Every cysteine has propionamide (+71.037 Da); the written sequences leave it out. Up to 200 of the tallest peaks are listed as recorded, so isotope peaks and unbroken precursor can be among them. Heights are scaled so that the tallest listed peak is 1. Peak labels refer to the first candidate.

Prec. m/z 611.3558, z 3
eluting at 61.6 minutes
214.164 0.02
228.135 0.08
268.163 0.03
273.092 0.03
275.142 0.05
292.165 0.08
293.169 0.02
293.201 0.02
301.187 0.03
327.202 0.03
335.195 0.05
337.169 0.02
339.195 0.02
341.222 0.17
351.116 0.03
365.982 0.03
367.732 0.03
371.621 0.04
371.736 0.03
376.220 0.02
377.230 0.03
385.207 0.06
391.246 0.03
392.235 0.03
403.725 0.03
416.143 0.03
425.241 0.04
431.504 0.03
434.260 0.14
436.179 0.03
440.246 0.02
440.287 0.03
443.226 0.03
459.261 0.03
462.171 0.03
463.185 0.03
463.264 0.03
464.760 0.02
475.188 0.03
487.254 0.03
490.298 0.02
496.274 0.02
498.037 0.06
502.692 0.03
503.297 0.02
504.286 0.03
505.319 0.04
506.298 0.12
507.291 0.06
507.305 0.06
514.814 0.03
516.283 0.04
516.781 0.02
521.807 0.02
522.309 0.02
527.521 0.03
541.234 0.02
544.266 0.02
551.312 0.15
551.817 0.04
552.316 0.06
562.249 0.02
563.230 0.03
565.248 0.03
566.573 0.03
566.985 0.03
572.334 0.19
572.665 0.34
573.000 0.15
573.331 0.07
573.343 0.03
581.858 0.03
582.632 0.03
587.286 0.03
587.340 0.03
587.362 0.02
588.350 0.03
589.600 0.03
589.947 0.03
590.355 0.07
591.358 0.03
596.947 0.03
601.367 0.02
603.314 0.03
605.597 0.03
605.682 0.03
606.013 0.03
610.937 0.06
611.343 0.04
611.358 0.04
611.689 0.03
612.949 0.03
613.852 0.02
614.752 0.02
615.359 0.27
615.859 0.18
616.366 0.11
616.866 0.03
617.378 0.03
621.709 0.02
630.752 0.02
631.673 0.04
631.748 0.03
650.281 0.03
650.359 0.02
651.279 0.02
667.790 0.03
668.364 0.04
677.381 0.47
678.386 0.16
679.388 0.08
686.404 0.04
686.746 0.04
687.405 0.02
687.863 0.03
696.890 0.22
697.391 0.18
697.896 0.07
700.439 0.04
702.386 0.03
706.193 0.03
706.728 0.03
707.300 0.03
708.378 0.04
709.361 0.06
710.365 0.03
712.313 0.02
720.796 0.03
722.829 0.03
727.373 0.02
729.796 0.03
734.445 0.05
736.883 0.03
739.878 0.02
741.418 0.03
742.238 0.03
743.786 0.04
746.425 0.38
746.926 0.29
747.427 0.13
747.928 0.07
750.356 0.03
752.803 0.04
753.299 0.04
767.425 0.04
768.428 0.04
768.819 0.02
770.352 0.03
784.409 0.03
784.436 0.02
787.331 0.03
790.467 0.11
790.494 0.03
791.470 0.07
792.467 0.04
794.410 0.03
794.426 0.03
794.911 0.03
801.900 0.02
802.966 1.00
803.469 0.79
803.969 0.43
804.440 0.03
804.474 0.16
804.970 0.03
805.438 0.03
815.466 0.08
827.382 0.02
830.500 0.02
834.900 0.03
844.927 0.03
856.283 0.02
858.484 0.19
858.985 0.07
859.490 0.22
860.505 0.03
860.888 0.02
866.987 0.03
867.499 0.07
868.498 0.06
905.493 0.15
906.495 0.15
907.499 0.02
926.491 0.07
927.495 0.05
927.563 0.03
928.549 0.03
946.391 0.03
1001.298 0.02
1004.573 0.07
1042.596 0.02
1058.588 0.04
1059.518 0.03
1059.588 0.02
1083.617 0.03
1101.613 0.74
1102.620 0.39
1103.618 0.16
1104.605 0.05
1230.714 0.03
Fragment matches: {"228.135": "b2", "292.165": "int(YK)", "293.169": "int(YK) 13C", "335.195": "y3", "339.195": "y6++", "341.222": "b3", "425.241": "int(PVDL)", "434.260": "y4", "440.287": "b4", "521.807": "b9++", "522.309": "b9++ 13C", "551.312": "y10++", "551.817": "y10++ 13C", "572.334": "y5-H2O", "590.355": "y5", "591.358": "y5 13C", "605.682": "parent-NH3+++", "606.013": "parent-NH3+++ 13C", "611.358": "parent+++", "611.689": "parent+++ 13C", "615.359": "y11++", "615.859": "y11++ 13C", "616.366": "y11++ 13C2", "616.866": "y11++ 13C3", "668.364": "int(PVDLSK(+27.99))", "677.381": "y6", "678.386": "y6 13C", "679.388": "y6 13C2", "696.890": "y12++", "697.391": "y12++ 13C", "697.896": "y12++ 13C2", "746.425": "y13++", "746.926": "y13++ 13C", "747.427": "y13++ 13C2", "747.928": "y13++ 13C3", "790.467": "y7", "791.470": "y7 13C", "792.467": "y7 13C2", "802.966": "y14++", "803.469": "y14++ 13C", "803.969": "y14++ 13C2", "804.474": "y14++ 13C3", "858.484": "y15-NH3++", "858.985": "y15-NH3++ 13C", "866.987": "y15++", "905.493": "y8", "906.495": "y8 13C", "907.499": "y8 13C2", "927.563": "b8", "1004.573": "y9", "1042.596": "b9", "1083.617": "y10-H2O", "1101.613": "y10", "1102.620": "y10 13C", "1103.618": "y10 13C2"}
First choice: VQIVYKPVDLSK(+27.99)VTSK (prob. 75%); VQIVYKPVDLS(+27.99)KVTSK (prob. 15%)
Organism: Homo sapiens
Precursor neutral mass: 1831.046 Da

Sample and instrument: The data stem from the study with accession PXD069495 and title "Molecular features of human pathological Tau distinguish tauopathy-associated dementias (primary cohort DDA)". The sample derives from Homo sapiens. The sample: material: cerebral cortex; clinical group: chronic traumatic encephalopathy; extract: sarkosyl-insoluble fraction. Proteins were subjected to digestion with trypsin. Acquisition was done on timsTOF Pro.